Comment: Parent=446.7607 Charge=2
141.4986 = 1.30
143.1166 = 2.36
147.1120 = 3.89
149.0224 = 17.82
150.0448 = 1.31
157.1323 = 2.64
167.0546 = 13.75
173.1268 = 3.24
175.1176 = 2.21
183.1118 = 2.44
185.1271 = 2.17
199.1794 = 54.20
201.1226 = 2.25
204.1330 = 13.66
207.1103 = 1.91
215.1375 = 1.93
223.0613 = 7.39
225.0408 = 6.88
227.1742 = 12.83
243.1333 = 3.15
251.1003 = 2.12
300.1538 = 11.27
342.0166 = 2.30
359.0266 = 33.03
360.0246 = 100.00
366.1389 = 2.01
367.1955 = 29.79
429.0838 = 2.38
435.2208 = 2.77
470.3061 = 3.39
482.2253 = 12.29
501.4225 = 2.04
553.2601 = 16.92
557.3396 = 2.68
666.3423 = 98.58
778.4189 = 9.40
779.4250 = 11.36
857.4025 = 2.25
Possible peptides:
  LILADYGK [0.99]
Mods: none
Molecular formula: C42H69N9O12
Error: +0.3 ppm
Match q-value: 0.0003
Organism: Homo sapiens
Stretches of unproven order: none
Assignments:
147.1120	y1
204.1330	y2
367.1955	y3
482.2253	y4
553.2601	y5
666.3423	y6
779.4250	y7
227.1742	b2
199.1794	a2
157.1323	internal LA-CO
185.1271	internal LA
300.1538	internal LAD

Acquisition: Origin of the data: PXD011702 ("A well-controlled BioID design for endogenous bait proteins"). Sample from Homo sapiens. Conditions of this sample: strain: HCT116; material: cells; treatment: doxorubicin and biotin; dose: doxorubicin 1 µM; biotin 50 µM; time: 24 h; medium: McCoy's 5A with dialyzed FBS; extract: streptavidin enrichment of biotinylated proteins. The digestion used trypsin. Spectrometer: Q Exactive. Fragment m/z values are singly charged equivalents where a charge could be assigned, and as recorded otherwise.